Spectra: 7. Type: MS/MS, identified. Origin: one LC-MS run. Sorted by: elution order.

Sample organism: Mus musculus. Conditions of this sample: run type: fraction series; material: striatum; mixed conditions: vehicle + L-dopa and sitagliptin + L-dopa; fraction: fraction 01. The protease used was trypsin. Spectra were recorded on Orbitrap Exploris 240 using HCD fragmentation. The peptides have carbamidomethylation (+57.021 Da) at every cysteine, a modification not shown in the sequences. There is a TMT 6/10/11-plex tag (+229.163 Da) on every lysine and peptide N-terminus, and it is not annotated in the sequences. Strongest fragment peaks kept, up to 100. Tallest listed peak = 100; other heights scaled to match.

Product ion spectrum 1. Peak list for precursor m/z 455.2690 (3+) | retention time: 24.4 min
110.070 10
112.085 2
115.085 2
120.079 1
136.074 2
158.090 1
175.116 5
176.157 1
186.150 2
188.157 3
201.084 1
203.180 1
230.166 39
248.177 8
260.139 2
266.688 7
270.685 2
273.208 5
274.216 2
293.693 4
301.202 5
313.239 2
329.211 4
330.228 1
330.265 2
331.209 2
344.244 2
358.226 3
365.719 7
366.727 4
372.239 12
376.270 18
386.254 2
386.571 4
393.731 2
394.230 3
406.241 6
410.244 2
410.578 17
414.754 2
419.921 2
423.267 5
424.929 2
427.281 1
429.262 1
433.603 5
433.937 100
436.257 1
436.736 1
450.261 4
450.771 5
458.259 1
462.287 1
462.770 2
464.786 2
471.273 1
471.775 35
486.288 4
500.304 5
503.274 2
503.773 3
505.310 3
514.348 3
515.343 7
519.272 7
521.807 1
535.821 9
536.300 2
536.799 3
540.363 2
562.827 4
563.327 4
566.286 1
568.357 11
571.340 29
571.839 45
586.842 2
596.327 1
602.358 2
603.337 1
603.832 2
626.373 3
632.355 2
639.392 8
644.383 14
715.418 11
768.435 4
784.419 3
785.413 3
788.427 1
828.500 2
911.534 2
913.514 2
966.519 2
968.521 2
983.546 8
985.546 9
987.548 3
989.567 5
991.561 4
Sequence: AAM(ox)LAERK 0.99
Species: Mus musculus | Neutral mass: 1362.785 Da
Marked peaks: imm R-NH3 = 112.085 | intact tag = 230.166 | y2++ = 266.688 | a1 = 273.208 | b1 = 301.202 | y3++ = 331.209 | a2 = 344.244 | y4++ = 366.727 | b2 = 372.239 | y1 = 376.270 | y5-NH3++ = 414.754 | y5++ = 423.267 | prec-CH4SO+++ = 433.937 | y2-NH3 = 515.343 | b3 = 519.272 | b4-CH4SO = 568.357 | b4 = 632.355 | b5-CH4SO = 639.392 | y3-NH3 = 644.383 | y4-NH3 = 715.418 | b6-CH4SO = 768.435 | y5-NH3 = 828.500

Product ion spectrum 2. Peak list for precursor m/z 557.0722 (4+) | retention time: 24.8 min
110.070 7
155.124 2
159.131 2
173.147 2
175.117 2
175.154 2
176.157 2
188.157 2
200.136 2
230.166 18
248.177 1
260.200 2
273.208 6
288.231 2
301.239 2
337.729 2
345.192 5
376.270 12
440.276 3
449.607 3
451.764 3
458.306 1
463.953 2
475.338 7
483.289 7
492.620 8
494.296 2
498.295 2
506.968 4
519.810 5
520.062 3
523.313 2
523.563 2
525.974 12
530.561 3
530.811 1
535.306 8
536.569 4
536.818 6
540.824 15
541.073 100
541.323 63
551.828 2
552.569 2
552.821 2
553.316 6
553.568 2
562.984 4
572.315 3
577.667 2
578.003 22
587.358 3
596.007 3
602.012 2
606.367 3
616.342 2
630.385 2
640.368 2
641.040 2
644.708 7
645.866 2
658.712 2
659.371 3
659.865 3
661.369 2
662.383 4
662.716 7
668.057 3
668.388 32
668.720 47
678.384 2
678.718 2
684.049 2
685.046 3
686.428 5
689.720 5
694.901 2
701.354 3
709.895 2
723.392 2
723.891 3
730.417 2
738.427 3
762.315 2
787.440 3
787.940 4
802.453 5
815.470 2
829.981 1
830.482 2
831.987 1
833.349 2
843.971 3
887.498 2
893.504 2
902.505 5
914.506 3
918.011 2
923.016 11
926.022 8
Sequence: DKAEKSEQM(ox)VK 0.90
Species: Mus musculus | Neutral mass: 2224.260 Da
Marked peaks: intact tag = 230.166 | b1 = 345.192 | y1 = 376.270 | b6+++ = 449.607 | b4++ = 451.764 | y2-NH3 = 458.306 | y2 = 475.338 | b7+++ = 492.620 | b8+++ = 535.306 | prec-CH4SO++++ = 541.073 | prec-CH4SO++++ M+1 = 541.323 | prec-H2O++++ = 552.569 | prec-NH3++++ = 552.821 | b5++ = 630.385 | y7++ = 662.383 | y4-CH4SO = 686.428 | b7++ = 738.427 | b8++ = 802.453 | y5-CH4SO = 815.470 | y6-CH4SO = 902.505

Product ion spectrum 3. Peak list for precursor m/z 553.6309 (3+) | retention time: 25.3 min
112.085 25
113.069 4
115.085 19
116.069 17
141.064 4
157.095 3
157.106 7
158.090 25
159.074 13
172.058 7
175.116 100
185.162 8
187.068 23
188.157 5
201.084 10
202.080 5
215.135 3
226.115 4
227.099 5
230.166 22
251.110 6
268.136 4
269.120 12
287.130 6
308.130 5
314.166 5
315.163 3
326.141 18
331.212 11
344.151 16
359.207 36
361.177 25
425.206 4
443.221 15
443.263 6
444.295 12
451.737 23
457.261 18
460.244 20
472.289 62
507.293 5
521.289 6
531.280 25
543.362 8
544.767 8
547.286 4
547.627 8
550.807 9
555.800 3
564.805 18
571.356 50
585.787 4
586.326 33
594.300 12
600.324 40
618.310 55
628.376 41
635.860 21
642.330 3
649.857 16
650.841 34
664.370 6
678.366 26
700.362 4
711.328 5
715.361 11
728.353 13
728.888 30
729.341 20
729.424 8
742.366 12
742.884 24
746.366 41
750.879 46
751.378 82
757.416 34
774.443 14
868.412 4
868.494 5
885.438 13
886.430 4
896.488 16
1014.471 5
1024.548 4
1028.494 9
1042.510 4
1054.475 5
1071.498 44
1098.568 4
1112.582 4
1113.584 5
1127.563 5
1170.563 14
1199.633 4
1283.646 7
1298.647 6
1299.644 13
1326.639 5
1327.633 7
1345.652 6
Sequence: ELVGERQSAVGER 0.99
Species: Mus musculus | Neutral mass: 1657.871 Da
Marked peaks: imm R-NH3 = 112.085 | int. SA-H2O = 141.064 | int. VG = 157.095 | y1-H2O = 157.106 | y1-NH3 = 158.090 | int. SA = 159.074 | y1 = 175.116 | int. GE = 187.068 | intact tag = 230.166 | y2-NH3 = 287.130 | int. SAVG = 315.163 | a1 = 331.212 | y3-NH3 = 344.151 | b1 = 359.207 | y3 = 361.177 | y4-NH3 = 443.221 | a2 = 444.295 | y8++ = 451.737 | b6++ = 457.261 | y4 = 460.244 | b2 = 472.289 | b7++ = 521.289 | y5 = 531.280 | a3 = 543.362 | y10++ = 544.767 | prec-H2O+++ = 547.627 | b8-H2O++ = 555.800 | b8++ = 564.805 | b3 = 571.356 | y11-NH3++ = 585.787 | y11++ = 594.300 | b9++ = 600.324 | y6 = 618.310 | b4 = 628.376 | y12-NH3++ = 642.330 | b10++ = 649.857 | y12++ = 650.841 | b11++ = 678.366 | y7-H2O = 728.353 | y7-NH3 = 729.341 | a5 = 729.424 | b12++ = 742.884 | y7 = 746.366 | b5 = 757.416 | y8-NH3 = 885.438 | b6-NH3 = 896.488 | y9-NH3 = 1014.471 | b7-NH3 = 1024.548 | y10-NH3 = 1071.498 | y11-NH3 = 1170.563 | b9 = 1199.633 | y12-NH3 = 1283.646

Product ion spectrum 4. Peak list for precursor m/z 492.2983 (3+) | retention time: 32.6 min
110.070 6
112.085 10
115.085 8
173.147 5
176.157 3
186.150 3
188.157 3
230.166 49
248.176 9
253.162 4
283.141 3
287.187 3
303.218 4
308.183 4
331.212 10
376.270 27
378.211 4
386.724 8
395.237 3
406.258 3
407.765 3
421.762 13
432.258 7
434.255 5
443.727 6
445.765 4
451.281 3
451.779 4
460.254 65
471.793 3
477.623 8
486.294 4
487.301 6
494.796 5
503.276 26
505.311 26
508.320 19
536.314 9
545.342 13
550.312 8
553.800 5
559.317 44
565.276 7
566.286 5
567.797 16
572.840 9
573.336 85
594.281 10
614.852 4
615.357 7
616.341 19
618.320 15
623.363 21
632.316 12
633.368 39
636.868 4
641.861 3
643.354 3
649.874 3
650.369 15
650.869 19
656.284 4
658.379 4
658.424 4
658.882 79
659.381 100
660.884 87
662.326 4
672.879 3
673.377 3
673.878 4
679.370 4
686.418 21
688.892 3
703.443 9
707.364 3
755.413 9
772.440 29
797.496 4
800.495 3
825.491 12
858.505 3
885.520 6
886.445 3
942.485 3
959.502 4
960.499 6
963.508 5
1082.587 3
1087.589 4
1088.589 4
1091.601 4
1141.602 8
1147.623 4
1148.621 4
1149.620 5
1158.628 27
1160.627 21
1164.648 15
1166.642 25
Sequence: TELIRQEK 0.99
Species: Mus musculus | Neutral mass: 1473.873 Da
Marked peaks: imm R-NH3 = 112.085 | intact tag = 230.166 | y2++ = 253.162 | a1 = 303.218 | y3-H2O++ = 308.183 | b1 = 331.212 | y1 = 376.270 | y4-NH3++ = 386.724 | y4++ = 395.237 | b5++ = 421.762 | a2 = 432.258 | y5++ = 451.779 | b2 = 460.254 | prec-H2O+++ = 486.294 | y2-H2O = 487.301 | y2 = 505.311 | y6++ = 508.320 | a3 = 545.342 | b7++ = 550.312 | y7++ = 572.840 | b3 = 573.336 | y3-H2O = 615.357 | y3-NH3 = 616.341 | y3 = 633.368 | a4 = 658.424 | b4 = 686.418 | y4-NH3 = 772.440 | b5-NH3 = 825.491 | y5-NH3 = 885.520 | b7-NH3 = 1082.587

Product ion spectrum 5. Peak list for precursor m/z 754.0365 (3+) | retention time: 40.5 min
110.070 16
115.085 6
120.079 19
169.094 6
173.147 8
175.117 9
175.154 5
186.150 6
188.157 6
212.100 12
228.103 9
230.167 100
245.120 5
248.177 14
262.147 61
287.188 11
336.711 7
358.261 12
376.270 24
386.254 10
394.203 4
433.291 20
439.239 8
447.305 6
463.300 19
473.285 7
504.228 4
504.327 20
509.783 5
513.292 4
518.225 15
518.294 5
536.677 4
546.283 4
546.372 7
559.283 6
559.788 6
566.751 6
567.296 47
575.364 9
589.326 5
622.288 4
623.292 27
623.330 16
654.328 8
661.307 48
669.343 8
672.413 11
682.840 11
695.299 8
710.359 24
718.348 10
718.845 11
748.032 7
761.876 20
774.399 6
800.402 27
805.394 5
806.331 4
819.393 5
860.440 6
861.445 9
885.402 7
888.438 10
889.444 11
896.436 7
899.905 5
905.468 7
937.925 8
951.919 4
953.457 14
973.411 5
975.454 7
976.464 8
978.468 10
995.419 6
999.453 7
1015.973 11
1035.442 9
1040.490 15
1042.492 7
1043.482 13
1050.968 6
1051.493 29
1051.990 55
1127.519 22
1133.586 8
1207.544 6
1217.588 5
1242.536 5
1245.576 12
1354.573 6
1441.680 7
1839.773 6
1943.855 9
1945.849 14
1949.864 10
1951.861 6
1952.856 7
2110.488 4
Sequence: GVCDKDSSGWSCSK 0.99
Species: Mus musculus | Neutral mass: 2259.088 Da
Marked peaks: intact tag = 230.167 | b1 = 287.188 | a2 = 358.261 | y1 = 376.270 | b2 = 386.254 | y2 = 463.300 | b5++ = 509.783 | b3 = 546.283 | b6++ = 567.296 | y3 = 623.330 | b8++ = 654.328 | b4 = 661.307 | b9++ = 682.840 | y4 = 710.359 | prec-H2O+++ = 748.032 | y10++ = 800.402 | b11++ = 819.393 | y5 = 896.436 | y12++ = 937.925 | y6 = 953.457 | y7 = 1040.490 | y8 = 1127.519 | b6 = 1133.586 | y9 = 1242.536

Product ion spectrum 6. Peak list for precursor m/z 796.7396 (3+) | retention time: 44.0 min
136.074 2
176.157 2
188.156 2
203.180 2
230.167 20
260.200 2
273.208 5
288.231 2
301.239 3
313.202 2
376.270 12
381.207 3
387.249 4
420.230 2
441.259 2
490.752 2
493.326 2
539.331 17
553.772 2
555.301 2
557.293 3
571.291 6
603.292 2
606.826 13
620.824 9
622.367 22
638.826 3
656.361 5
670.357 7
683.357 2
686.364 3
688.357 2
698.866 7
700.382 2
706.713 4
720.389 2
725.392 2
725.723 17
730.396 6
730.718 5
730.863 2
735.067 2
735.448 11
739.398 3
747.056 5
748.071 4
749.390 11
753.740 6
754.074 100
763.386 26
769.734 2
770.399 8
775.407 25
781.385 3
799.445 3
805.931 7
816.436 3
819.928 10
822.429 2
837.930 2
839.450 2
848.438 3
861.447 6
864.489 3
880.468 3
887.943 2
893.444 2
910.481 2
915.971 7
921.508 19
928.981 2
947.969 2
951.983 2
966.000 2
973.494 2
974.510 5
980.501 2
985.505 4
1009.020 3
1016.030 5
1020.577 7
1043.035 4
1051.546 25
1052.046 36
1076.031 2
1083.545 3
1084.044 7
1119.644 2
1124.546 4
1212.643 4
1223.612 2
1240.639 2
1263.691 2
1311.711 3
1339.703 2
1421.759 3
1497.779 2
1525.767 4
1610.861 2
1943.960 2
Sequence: M(ox)QNQRGTGSVVGELM(ox)YK 0.90
Species: Mus musculus | Neutral mass: 2387.197 Da
Marked peaks: imm Y = 136.074 | intact tag = 230.167 | y1 = 376.270 | b2-CH4SO = 441.259 | y2 = 539.331 | b3-CH4SO = 555.301 | b9++ = 603.292 | y3-CH4SO = 622.367 | b4-CH4SO = 683.357 | y3 = 686.364 | b12++ = 730.863 | y4-CH4SO = 735.448 | prec-CH4SO+++ = 775.407 | y4 = 799.445 | b5-CH4SO = 839.450 | y5-CH4SO = 864.489 | y5-H2O = 910.481 | y6-CH4SO = 921.508 | y6 = 985.505 | y7-CH4SO = 1020.577 | y8-CH4SO = 1119.644 | b10-CH4SO = 1240.639 | y10-CH4SO = 1263.691 | b11-CH4SO = 1339.703 | y12-CH4SO = 1421.759 | b13-CH4SO = 1525.767

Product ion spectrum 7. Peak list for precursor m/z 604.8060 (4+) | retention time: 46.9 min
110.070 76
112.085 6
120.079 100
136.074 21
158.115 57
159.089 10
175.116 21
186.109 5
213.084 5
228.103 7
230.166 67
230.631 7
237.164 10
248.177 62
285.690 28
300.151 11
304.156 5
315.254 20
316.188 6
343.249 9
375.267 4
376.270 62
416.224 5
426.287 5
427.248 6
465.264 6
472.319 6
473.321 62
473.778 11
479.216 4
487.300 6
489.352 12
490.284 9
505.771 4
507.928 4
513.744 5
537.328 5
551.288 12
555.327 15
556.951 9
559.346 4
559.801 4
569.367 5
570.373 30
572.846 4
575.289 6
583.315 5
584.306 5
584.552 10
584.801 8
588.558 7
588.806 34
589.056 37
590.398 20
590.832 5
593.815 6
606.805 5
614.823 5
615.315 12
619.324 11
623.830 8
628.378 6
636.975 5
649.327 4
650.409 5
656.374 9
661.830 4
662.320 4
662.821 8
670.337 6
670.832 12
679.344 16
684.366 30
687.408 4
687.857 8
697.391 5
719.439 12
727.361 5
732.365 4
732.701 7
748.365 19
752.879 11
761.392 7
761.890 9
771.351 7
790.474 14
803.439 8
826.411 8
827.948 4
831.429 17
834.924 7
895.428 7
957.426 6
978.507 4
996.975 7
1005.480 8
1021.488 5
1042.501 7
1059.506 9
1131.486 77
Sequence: IM(ox)EEFFQQGDKERER 0.99
Species: Mus musculus | Neutral mass: 2415.195 Da
Marked peaks: imm R-NH3 = 112.085 | imm F = 120.079 | y1 = 175.116 | intact tag = 230.166 | y3++ = 230.631 | y2 = 304.156 | a1 = 315.254 | y5+++ = 316.188 | b1 = 343.249 | y8+++ = 416.224 | b2-CH4SO = 426.287 | y5-NH3++ = 465.264 | y5++ = 473.778 | b2 = 490.284 | y10+++ = 507.928 | y7-NH3++ = 551.288 | b3-CH4SO = 555.327 | y11+++ = 556.951 | y7++ = 559.801 | prec-CH4SO++++ = 588.806 | prec-CH4SO++++ M+1 = 589.056 | y8-H2O++ = 614.823 | y8-NH3++ = 615.315 | b3 = 619.324 | y8++ = 623.830 | y9-NH3++ = 679.344 | b4-CH4SO = 684.366 | y9++ = 687.857 | b4 = 748.365 | y10-NH3++ = 752.879 | y10++ = 761.392 | y10++ M+1 = 761.890 | y11-NH3++ = 826.411 | b5-CH4SO = 831.429 | y11++ = 834.924 | b5 = 895.428 | b6 = 1042.501